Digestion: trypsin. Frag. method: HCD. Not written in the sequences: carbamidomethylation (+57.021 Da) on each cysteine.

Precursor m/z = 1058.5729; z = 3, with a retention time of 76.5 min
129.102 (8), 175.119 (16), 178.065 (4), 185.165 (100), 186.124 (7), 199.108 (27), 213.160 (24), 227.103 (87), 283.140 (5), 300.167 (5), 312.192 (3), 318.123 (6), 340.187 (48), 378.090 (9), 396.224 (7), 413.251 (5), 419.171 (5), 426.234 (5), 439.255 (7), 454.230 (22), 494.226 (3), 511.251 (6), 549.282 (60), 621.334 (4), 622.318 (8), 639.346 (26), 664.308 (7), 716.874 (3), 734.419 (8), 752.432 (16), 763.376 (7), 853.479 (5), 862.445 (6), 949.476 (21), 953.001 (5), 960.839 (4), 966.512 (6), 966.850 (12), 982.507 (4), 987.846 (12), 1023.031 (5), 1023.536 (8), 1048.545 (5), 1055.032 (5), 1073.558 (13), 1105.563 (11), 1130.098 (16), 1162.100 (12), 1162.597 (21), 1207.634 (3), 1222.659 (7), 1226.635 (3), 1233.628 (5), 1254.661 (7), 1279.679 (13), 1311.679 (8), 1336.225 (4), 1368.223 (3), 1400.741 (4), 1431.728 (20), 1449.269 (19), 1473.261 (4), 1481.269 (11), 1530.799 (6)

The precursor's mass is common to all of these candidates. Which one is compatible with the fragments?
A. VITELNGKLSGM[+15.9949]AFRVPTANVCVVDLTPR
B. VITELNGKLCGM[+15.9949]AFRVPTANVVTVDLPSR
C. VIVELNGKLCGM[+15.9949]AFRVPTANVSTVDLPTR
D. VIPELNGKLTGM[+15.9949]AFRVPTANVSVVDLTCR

Answer: D
The b and y ion matches total 4 for A, 5 for B, 4 for C and 21 for D.

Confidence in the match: confident, 99%
Ion assignments: y1 (175.12), a2 (185.17), int(GK) (186.12), int(PT) (199.11), b2 (213.16), int(PE) (227.10), int(NGK) (300.17), y2-NH3 (318.12), int(IPE) (340.19), int(LNGK) (413.25), y3-NH3 (419.17), b4 (439.26), int(PELN) (454.23), int(PELNG) (511.25), y4 (549.28), int(PELNGK) (639.35), y5 (664.31), y6 (763.38), y7 (862.45), y8 (949.48), y17++ (953.00), y27+++ (987.85), y19-CH4SO++ (1023.03), y19-CH4SO++ isotope (1023.54), y9 (1048.55), y19++ (1055.03), y20-CH4SO++ (1073.56), y20++ (1105.56), y21-CH4SO++ (1130.10), y21++ (1162.10), y10 (1162.60), y23-CH4SO++ (1222.66), y11 (1233.63), y23++ (1254.66), y24-CH4SO++ (1279.68), y24++ (1311.68), y25-CH4SO++ (1336.23), y25++ (1368.22), y13 (1431.73), y27-CH4SO++ (1449.27), y27++ (1481.27), y14 (1530.80)